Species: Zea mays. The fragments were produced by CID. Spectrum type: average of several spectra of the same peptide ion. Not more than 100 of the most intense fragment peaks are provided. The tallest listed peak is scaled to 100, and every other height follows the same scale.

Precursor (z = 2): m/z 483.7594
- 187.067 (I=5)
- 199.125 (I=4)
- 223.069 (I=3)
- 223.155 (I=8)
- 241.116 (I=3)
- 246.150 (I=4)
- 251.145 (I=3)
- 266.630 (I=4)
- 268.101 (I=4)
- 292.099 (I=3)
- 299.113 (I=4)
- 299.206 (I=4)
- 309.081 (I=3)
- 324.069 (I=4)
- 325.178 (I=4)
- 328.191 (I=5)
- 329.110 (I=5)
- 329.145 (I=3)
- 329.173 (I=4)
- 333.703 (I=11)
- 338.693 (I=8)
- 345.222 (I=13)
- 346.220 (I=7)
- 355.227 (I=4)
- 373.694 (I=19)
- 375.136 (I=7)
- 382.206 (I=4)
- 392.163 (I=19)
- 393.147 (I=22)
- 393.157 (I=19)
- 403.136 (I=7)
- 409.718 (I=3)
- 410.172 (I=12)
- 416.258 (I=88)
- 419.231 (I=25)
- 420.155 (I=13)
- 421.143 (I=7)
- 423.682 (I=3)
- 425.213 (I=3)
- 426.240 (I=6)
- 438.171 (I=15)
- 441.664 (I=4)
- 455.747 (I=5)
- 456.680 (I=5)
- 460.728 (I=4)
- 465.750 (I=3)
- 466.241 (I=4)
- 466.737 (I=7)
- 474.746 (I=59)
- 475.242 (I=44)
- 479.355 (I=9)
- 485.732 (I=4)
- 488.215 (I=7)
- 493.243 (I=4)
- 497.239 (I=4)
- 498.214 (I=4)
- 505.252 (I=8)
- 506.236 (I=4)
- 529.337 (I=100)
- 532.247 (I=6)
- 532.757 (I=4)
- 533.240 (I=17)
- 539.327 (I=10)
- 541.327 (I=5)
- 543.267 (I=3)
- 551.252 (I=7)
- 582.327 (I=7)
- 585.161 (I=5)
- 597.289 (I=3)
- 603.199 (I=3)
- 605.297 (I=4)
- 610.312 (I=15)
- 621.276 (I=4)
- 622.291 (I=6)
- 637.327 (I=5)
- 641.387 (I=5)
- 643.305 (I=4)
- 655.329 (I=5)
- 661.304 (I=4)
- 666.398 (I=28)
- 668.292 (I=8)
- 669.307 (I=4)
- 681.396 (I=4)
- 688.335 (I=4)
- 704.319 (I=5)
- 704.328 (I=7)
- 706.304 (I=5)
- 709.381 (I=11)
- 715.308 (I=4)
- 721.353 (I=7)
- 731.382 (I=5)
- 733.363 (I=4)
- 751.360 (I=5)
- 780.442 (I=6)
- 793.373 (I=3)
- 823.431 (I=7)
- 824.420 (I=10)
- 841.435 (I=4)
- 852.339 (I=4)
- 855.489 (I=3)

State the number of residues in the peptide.
A total of 9 residues.

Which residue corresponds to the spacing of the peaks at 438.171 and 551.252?
Taking the difference yields 113.081, in agreement with leucine or isoleucine (L/I), residue mass 113.084.

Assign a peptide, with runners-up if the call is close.
EGNHIAVAR (prob. 99%)

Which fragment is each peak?
246.150 -> y2; 345.222 -> y3; 416.258 -> y4; 529.337 -> y5; 666.398 -> y6; 333.703 -> y6 2+; 780.442 -> y7; 419.231 -> y8 2+; 187.067 -> b2; 438.171 -> b4; 551.252 -> b5; 622.291 -> b6; 721.353 -> b7; 328.191 -> y3-NH3; 382.206 -> y7-NH3 2+; 420.155 -> b4-H2O; 421.143 -> b4-NH3; 533.240 -> b5-H2O; 704.328 -> b7-NH3; 410.172 -> a4; 474.746 -> p-H2O 2+; 475.242 -> p-NH3 2+; 223.155 -> int(HI-CO); 251.145 -> int(HI); 355.227 -> int(IAVA)

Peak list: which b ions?
b2, b4, b5, b6 and b7.

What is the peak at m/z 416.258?
m/z 416.258 is identified as y4, representing the last 4 residues (AVAR), charge 1+.

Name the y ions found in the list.
y2, y3, y4, y5, y6, y7 and y8.